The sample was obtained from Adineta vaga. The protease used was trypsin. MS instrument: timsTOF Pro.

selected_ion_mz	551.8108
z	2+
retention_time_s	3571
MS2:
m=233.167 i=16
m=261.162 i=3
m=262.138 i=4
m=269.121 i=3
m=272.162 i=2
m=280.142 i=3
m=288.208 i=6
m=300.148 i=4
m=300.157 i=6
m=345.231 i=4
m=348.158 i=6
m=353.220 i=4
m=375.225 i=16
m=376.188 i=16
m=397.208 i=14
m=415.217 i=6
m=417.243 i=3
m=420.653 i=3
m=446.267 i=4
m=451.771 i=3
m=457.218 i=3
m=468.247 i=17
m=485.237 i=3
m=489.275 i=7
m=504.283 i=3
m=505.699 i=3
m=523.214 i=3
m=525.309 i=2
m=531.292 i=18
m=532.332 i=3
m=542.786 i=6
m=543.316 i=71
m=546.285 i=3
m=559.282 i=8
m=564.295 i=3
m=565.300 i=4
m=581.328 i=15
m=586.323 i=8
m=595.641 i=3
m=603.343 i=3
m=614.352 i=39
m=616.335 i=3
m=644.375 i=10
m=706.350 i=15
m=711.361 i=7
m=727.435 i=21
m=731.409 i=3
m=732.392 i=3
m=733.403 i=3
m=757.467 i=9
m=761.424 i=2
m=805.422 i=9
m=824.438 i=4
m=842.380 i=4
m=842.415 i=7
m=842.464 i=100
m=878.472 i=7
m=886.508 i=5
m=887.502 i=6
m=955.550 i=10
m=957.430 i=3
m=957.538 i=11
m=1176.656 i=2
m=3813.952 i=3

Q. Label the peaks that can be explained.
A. {"262.138": "y2+", "375.225": "y3+", "446.267": "y4+", "543.316": "y5+", "272.162": "y5++", "614.352": "y6+", "727.435": "y7+", "842.464": "y8+", "955.550": "y9+", "261.162": "b2+", "376.188": "b3+", "489.275": "b4+", "525.309": "y5-H2O+", "233.167": "a2+", "300.157": "DLA internal", "353.220": "LAPA internal", "397.208": "DLAP internal"}

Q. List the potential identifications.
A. FIDLAPAIDK - almost certain, 99%

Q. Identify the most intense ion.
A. The identity of the m/z 842.464 peak is y8+: the last 8 residues (DLAPAIDK), charge 1+.

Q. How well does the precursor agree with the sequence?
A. The theoretical m/z is 551.8108, which gives an error of 0.0 ppm.

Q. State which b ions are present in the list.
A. b2, b3 and b4.